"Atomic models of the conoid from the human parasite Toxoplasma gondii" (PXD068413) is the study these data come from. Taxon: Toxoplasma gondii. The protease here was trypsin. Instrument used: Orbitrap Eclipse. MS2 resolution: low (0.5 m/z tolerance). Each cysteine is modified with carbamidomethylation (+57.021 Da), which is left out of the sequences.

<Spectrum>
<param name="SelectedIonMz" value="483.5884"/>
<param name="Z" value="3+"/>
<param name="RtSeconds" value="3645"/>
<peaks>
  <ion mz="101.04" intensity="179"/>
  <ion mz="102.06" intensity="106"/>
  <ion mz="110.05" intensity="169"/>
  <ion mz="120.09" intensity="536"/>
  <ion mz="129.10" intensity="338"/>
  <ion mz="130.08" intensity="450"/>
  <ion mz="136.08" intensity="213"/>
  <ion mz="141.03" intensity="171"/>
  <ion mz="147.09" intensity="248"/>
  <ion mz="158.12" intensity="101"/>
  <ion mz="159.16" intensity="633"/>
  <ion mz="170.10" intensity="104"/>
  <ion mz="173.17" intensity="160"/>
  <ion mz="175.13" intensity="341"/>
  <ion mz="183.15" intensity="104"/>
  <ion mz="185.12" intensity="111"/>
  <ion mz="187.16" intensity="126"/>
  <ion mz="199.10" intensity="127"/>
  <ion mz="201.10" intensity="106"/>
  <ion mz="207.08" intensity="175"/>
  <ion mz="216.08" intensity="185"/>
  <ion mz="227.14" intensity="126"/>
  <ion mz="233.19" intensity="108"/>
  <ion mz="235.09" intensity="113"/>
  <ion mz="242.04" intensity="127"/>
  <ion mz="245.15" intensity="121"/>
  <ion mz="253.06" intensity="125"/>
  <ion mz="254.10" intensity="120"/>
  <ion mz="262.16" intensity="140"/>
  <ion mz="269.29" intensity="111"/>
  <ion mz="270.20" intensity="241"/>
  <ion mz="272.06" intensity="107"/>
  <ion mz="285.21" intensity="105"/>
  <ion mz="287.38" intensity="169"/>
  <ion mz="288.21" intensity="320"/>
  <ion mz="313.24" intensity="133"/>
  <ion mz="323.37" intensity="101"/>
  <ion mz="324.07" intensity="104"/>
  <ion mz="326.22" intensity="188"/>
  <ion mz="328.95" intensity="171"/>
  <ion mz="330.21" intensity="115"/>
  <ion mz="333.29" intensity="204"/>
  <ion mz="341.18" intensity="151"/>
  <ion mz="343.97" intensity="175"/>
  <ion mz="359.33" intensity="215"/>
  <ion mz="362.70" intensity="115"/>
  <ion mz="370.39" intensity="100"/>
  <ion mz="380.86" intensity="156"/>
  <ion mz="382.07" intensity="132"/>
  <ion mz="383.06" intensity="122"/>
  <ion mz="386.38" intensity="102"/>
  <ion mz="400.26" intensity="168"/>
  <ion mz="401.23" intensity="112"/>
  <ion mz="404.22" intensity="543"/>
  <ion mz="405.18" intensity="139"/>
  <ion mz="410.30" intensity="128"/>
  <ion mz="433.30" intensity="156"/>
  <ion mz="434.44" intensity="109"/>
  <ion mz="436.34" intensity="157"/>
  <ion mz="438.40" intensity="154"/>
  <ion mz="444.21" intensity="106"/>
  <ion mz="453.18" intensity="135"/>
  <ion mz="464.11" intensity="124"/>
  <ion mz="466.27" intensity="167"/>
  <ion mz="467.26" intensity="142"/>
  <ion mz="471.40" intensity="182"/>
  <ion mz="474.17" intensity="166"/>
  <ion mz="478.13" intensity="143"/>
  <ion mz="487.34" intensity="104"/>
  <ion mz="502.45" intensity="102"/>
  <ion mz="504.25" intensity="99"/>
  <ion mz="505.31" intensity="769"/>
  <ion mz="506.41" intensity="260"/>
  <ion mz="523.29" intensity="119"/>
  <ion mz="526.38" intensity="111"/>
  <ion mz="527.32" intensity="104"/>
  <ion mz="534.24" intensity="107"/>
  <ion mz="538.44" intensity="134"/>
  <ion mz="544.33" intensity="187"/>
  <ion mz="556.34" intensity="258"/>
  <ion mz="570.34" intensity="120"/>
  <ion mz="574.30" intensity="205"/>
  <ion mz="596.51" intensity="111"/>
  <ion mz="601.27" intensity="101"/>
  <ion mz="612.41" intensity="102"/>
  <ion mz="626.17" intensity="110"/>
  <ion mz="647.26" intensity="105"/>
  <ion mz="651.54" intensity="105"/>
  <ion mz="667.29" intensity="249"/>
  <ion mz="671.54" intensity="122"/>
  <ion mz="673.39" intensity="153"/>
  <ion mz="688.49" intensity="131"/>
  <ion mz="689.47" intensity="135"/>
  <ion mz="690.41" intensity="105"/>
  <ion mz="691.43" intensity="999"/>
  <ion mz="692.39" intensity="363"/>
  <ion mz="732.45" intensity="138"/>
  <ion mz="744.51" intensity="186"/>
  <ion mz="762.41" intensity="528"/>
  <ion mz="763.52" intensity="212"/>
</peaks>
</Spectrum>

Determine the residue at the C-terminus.
Arginine, i.e. R.

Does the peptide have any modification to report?
The answer is no.

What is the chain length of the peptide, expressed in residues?
A total of 14 residues.

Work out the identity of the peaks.
262.16 [y2], 333.29 [y3], 404.22 [y4], 505.31 [y5], 691.43 [y6], 762.41 [y7], 438.40 [y8++], 502.45 [y9++], 288.21 [b3], 359.33 [b4], 574.30 [b6], 523.29 [b10++], 487.34 [y5-H2O], 270.20 [b3-H2O], 341.18 [b4-H2O], 556.34 [b6-H2O], 147.09 [a2], 175.13 [y1 or b2], 159.16 [Imm-W], 405.18 [y4 isotope], 506.41 [y5 isotope], 692.39 [y6 isotope], 763.52 [y7 isotope]

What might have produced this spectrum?
1) SSIASQIAWTAASR, 0.99

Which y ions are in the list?
y2, y3, y4, y5, y6, y7, y8 and y9.

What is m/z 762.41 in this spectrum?
At m/z 762.41: y7, corresponding to the last 7 residues (AWTAASR), charge 1+.

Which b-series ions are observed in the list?
b3, b4, b6 and b10.